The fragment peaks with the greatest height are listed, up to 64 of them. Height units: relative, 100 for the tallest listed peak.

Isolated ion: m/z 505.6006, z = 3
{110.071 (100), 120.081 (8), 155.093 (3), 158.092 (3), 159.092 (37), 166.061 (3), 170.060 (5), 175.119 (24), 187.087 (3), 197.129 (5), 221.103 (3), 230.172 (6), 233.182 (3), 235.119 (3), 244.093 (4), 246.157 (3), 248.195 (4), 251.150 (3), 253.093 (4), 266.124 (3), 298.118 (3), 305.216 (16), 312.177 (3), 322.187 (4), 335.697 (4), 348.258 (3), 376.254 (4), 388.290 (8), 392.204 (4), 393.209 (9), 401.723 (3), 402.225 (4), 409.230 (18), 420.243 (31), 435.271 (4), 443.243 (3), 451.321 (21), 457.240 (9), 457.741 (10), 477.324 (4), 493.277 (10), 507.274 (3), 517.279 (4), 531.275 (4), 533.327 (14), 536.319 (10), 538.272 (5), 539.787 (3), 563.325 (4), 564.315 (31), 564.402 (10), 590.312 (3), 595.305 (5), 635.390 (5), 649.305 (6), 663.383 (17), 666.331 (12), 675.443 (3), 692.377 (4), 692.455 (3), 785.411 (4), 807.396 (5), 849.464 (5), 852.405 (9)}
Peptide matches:
#1 [TMTpro]-MGAVWQEPHR (99%)
Calculated monoisotopic mass: 1513.7785 Da
Precursor error: +1.0 ppm
Share of listed intensity explained: 57%
Species: Homo sapiens
Precursor neutral mass: 1513.780 Da
Order not fixed by the main ion series: M1-G2
Fragment assignments:
mz,ion
175.119,y1 +R
312.177,y2 +H
409.230,y3 +P
538.272,y4 +E
666.331,y5 +Q
852.405,y6 +W
493.277,b2 +[TMTpro]-MG
564.315,b3 +A
663.383,b4 +V
849.464,b5 +W
158.092,y1-NH3
392.204,y3-NH3
649.305,y5-NH3
531.275,y9-H2O 2+
536.319,a3
635.390,a4
235.119,int(PH)
110.071,imm H
159.092,imm W
305.216,cleaved tag

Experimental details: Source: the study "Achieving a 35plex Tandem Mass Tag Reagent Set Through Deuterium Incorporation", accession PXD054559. The sample originates from Homo sapiens. The sample: material: cells. Peptides were produced with trypsin as the protease. Peptide fragmentation: HCD.